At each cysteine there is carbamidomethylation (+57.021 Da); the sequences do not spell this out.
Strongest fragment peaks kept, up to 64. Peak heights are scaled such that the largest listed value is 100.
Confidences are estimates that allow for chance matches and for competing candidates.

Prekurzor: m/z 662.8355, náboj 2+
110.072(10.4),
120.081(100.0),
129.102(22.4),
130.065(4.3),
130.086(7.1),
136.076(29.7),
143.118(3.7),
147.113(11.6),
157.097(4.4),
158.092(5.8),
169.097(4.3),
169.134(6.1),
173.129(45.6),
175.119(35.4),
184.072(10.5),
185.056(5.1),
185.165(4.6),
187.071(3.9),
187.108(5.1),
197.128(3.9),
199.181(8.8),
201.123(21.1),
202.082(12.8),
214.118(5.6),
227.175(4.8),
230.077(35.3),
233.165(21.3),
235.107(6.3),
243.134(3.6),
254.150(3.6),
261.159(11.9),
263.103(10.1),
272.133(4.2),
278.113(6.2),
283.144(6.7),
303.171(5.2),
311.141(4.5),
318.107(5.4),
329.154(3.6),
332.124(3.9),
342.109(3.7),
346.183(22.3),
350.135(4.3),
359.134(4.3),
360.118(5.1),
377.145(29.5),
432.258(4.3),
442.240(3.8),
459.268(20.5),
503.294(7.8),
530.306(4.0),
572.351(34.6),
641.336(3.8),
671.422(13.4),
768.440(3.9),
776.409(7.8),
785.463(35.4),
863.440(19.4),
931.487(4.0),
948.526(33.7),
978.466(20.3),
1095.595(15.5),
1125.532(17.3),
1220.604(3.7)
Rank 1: NDFYNVLLGNR (confidence 0.99)
Elemental formula: C59H89N17O18
Precursor mass error: -0.5 ppm
Bonds covered: 8 of 10
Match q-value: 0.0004
Order not fixed by the main ion series: N1-D2, G9-N10
Matched peaks: 120.08: immonium F; 136.08: immonium Y; 158.09: y1-NH3; 175.12: y1; 199.18: LL-CO internal; 202.08: a2; 214.12: NV internal; 227.18: LL internal; 230.08: b2; 235.11: DF-CO internal; 263.10: DF internal; 272.13: y2-NH3; 278.11: YN internal; 283.14: FY-CO internal; 311.14: FY internal; 329.15: y3-NH3; 346.18: y3; 359.13: b3-H2O; 360.12: b3-NH3; 377.15: b3; 442.24: y4-NH3; 459.27: y4; 572.35: y5; 671.42: y6; 768.44: y7-NH3; 785.46: y7; 948.53: y8; 1095.60: y9

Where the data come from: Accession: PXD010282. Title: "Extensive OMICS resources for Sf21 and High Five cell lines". Organisms in this study: Spodoptera frugiperda and Trichoplusia ni. Experimental condition: strain: Sf21; material: cells; extract: tryptic peptides, high pH reversed-phase prefractionated; method: MaxQuant Andromeda peak list, HCD FTMS. enzyme=trypsin. Fragments with a clear isotope pattern were recalculated as singly charged ions.